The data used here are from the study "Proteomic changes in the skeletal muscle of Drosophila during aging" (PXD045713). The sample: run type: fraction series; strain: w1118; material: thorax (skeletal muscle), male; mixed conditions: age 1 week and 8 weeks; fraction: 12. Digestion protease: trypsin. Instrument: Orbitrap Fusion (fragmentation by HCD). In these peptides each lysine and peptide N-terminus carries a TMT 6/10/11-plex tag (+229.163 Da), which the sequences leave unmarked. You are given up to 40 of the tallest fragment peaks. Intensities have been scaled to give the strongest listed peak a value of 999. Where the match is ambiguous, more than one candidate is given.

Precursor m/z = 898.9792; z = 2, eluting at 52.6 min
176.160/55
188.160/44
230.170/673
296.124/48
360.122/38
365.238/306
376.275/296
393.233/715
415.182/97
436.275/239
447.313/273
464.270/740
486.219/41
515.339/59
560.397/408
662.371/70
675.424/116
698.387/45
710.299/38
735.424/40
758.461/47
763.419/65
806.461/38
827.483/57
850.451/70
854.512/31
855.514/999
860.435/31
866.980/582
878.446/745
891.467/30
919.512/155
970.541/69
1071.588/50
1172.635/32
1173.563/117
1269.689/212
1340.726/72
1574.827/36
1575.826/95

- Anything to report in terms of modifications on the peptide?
  Yes, this peptide carries oxidation on M8.

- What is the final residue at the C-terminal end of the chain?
  Lysine, symbol K.

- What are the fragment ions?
  376.275 y1
447.313 y2
560.397 y3
675.424 y4
919.512 y6
393.233 b1
464.270 b2
662.371 b4
763.419 b5
878.446 b6
758.461 y5-CH4SO
855.514 y6-CH4SO
970.541 y7-CH4SO
1071.588 y8-CH4SO
1172.635 y9-CH4SO
1269.689 y10-CH4SO
1340.726 y11-CH4SO
860.435 b6-H2O
1173.563 b9-CH4SO
365.238 a1
436.275 a2
735.424 a5
850.451 a6
866.980 parent-CH4SO++
360.122 int. DPM[+15.9949]
415.182 int. PTTD
230.170 tag ion

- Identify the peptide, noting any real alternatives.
  YAPTTDPM[+15.9949]DIAK
How sure: 98%

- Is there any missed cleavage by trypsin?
  No.